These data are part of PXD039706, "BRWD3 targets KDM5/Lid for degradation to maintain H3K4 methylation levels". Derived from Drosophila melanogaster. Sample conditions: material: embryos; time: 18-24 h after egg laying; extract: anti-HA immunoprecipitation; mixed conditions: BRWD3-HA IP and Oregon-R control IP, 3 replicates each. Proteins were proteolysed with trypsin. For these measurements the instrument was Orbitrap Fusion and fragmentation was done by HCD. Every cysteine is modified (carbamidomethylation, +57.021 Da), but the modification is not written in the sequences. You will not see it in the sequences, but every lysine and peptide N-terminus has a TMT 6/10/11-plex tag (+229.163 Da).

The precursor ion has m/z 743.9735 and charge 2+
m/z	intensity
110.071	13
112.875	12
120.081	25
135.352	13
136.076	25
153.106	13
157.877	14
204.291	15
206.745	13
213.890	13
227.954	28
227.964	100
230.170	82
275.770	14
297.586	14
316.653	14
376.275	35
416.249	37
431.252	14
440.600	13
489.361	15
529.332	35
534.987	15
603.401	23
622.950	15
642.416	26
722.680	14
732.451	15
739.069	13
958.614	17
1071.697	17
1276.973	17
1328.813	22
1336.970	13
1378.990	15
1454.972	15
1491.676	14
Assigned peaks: 376.28 = y1 +K, 489.36 = y2 +L, 603.40 = y3 +N, 732.45 = y4 +E, 958.61 = y6 +LL, 1071.70 = y7 +I, 416.25 = b1 +W, 529.33 = b2 +I, 642.42 = b3 +L, 230.17 = cleaved tag
Proposed peptides:
#1 WILLENLK | confident, 99%
Elemental formula: C66[13C]8H121N13[15N]2O16
Error: -0.0 ppm
Share of listed intensity explained: 38%
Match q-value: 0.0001
Neutral mass: 1485.932 Da